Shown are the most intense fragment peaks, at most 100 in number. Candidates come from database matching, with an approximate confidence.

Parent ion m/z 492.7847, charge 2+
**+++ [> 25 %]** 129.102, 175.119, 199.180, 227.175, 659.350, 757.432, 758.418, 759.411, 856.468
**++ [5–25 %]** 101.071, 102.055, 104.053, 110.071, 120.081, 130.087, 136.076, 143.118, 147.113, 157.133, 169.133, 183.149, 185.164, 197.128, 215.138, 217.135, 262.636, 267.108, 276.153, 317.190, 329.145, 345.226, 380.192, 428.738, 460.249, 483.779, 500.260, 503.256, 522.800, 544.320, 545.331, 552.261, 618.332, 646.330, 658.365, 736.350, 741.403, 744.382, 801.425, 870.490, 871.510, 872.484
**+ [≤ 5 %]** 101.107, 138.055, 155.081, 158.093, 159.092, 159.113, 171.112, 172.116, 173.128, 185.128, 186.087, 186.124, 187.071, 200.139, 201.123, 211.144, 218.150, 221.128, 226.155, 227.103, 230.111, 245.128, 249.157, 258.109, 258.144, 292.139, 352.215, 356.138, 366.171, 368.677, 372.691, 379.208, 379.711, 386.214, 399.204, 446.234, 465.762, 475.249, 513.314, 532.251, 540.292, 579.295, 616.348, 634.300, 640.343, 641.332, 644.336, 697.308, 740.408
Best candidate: KPLWDLGR (confidence 99%)
Mods: none | Formula: C46H73N13O11 | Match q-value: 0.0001 | Order not fixed by the main ion series: L6-G7
Fragment assignments: 101.107 [a1] | 158.093 [y1-NH3] | 159.092 [imm(W)] | 175.119 [y1] | 226.155 [b2] | 345.226 [y3] | 428.738 [y7^2+] | 460.249 [y4] | 483.779 [precursor-H2O^2+] | 640.343 [b5] | 646.330 [y5] | 741.403 [y6-H2O] | 759.411 [y6] | 856.468 [y7]
Probably mixed in: AM[+15.9949]HPVLEELKGQIGEAAR (4+), giving 317.190 [y3] | 356.138 [b3] | 446.234 [y4] | 503.256 [y5] | 552.261 [b5] | 801.425 [y8]

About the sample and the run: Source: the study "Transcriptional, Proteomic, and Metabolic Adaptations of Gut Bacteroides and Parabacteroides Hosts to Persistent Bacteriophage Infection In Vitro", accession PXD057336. Pellets and lyophilized supernatants were lysed in SDS/TEAB, reduced with DTT, alkylated with IAA and trypsin-digested on S-Trap columns. 1D nanoLC-MS/MS ran on a 75 cm C18 column with a 140 min gradient on an Orbitrap Exploris 480, top-15 DDA. Cleavage enzyme: trypsin. For these measurements the instrument was Orbitrap Exploris 480 and fragmentation was done by HCD.